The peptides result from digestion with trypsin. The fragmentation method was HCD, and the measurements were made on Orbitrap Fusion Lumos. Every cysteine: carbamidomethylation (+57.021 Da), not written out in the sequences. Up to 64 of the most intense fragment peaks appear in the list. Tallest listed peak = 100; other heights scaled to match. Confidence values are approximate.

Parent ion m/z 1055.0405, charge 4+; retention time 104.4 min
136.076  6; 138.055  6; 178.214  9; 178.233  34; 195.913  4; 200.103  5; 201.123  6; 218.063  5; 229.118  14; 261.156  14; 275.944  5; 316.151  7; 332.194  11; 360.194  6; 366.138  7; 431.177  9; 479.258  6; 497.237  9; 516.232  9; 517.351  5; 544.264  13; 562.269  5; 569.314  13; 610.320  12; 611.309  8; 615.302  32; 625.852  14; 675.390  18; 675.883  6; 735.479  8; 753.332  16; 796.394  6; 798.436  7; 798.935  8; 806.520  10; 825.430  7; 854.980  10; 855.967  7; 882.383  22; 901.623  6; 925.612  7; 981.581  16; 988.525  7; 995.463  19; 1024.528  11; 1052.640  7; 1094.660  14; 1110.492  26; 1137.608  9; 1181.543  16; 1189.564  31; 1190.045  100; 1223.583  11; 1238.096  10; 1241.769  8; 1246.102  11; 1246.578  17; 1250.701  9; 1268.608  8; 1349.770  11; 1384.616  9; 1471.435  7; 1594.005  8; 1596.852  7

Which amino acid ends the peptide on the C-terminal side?
Lysine, written K.

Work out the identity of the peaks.
imm Y	136.076
a2	201.123
b2	229.118
y2	261.156
b3	316.151
y3	332.194
b4	431.177
y4	479.258
PNGEV internal	497.237
b5	544.264
PNGEVI internal	610.320
b6	615.302
y6	753.332
b8	825.430
y7	882.383
y8	995.463
b10	1024.528
y9	1110.492
b11	1137.608
y21++	1189.564
y10	1223.583
y22++	1246.102
b12	1250.701
b13	1349.770
b15-NH3	1596.852

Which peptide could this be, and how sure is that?
VESDIAPIAQLLVYTILPNGEVIADTEELDIENCFANK
Certainty: 0.99
Not ruled out: none found